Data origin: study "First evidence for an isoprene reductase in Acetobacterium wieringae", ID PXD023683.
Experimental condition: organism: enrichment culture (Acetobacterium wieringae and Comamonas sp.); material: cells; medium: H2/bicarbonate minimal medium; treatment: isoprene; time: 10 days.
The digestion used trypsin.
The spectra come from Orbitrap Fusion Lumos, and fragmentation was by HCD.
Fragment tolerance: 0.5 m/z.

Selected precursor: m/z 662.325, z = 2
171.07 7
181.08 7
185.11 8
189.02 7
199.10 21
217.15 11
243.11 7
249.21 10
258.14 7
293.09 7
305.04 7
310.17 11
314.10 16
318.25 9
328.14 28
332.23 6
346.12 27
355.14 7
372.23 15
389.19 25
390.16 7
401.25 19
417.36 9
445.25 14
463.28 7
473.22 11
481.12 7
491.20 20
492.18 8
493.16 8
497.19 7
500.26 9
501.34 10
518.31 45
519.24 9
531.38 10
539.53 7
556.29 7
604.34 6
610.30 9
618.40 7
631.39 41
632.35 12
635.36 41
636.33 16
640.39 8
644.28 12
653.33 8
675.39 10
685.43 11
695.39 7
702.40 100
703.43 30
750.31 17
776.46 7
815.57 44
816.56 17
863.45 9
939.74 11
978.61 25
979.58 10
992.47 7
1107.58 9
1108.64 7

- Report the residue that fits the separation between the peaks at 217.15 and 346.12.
  The spacing of 128.97 matches glutamate (E), whose residue mass is 129.04.

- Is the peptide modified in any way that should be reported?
  Modifications to report: none.

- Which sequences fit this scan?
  {"ESEYLAIENQK": "almost certain"}

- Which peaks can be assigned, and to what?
  389.19 -> y3 | 518.31 -> y4 | 631.39 -> y5 | 702.40 -> y6 | 815.57 -> y7 | 978.61 -> y8 | 1107.58 -> y9 | 217.15 -> b2 | 346.12 -> b3 | 258.14 -> y2-NH3 | 372.23 -> y3-NH3 | 500.26 -> y4-H2O | 501.34 -> y4-NH3 | 685.43 -> y6-NH3 | 199.10 -> b2-H2O | 328.14 -> b3-H2O | 491.20 -> b4-H2O | 604.34 -> b5-H2O | 675.39 -> b6-H2O | 189.02 -> a2 | 318.25 -> a3 | 653.33 -> precursor-H2O²⁺ | 390.16 -> y3 M+1 | 519.24 -> y4 M+1 | 632.35 -> y5 M+1 | 703.43 -> y6 M+1 | 816.56 -> y7 M+1 | 979.58 -> y8 M+1 | 1108.64 -> y9 M+1

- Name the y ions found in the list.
  y3, y4, y5, y6, y7, y8 and y9.

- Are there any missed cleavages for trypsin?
  None present.

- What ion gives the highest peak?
  Identity of m/z 702.40: y6 - the last 6 residues (AIENQK), charge 1+.